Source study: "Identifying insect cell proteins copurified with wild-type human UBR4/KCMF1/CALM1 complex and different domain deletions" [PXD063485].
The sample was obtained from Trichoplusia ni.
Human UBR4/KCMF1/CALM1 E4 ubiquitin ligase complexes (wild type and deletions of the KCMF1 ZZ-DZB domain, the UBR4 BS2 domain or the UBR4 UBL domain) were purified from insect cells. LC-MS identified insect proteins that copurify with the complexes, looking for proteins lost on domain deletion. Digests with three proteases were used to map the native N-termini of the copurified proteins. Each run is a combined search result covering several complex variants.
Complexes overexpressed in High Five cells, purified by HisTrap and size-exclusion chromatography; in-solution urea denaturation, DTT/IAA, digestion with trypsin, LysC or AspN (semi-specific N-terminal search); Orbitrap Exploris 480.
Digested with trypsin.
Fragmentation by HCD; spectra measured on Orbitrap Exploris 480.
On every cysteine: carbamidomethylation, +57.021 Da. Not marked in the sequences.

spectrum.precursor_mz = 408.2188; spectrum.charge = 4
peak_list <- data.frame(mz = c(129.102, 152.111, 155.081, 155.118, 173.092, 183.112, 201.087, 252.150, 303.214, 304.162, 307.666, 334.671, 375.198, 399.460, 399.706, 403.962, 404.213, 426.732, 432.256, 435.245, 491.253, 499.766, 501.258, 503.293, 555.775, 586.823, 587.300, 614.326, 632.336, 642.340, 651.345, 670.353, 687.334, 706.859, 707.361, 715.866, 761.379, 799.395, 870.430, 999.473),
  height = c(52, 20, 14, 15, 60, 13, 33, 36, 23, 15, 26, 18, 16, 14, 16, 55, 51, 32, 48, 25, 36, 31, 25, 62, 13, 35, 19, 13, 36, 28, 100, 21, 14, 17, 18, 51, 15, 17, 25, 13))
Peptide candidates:
#1 KAEEARIAEEAERK (secure)
Modified residues: none; Elemental formula: C67H116N22O25; Monoisotopic mass: 1628.8482 Da; Bonds covered: 9 of 13; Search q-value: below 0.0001; Observed mass: 1628.846 Da; Residues the ladder does not order: A5-A8, R13-K14
Annotation: {"129.10": "y1-18", "152.11": "y2^2+", "173.09": "internal-AE-28", "183.11": "b2-17", "201.09": "internal-AE", "252.15": "y4^2+", "303.21": "y2", "307.67": "y5-18^2+", "334.67": "b6-17^2+", "403.96": "prec-17^4+", "404.21": "prec-17^4+ isotope", "426.73": "b8-17^2+", "432.26": "y3", "435.25": "b8^2+", "491.25": "b9-17^2+", "499.77": "b9^2+", "501.26": "y13^3+", "503.29": "y4", "555.78": "b10-17^2+", "586.82": "y10^2+", "614.33": "y5-18", "632.34": "y5", "642.34": "y11-18^2+", "651.35": "y11^2+", "706.86": "y12-18^2+", "707.36": "y12-18^2+ isotope", "715.87": "y12^2+", "761.38": "y6"}